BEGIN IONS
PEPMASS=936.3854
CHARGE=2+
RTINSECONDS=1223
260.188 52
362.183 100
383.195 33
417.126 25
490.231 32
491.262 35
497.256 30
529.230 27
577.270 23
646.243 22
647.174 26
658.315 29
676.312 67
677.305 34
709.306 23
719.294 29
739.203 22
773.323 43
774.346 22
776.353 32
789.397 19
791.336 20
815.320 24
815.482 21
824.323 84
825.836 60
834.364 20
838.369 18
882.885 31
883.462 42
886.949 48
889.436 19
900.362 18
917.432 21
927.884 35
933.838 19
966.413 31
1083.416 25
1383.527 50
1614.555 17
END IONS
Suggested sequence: (pyro)-QLHQSC(cam)QTDDGEDDLK [0.90]
Modifications: cyclisation to pyroglutamate on the N-terminus and carbamidomethylation on C6
Calculated mass: 1870.7639 Da
Matched intensity: 38%
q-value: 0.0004
From protein: COP9 signalosome complex subunit 2 (COPS2, P61201)
Location: 174-189
Order not fixed by the main ion series: Q1-L2, Q4-S5, C6-T8, G11-K16
Peak labels:
b3	362.183
y14++	824.323
y6	676.312
y7-H2O	773.323
precursor-NH3++	927.884
b8	966.413
y6-H2O	658.315
b6-H2O	719.294
int. DDGE	417.126
y14-H2O++	815.320
b5	577.270
y7	791.336

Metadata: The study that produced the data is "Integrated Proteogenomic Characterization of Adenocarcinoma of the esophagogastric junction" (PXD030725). This one is from Homo sapiens. Sample conditions: material: esophagogastric junction tissue. Protease for the digest: trypsin. Tandem mass spectra were obtained on autoflex.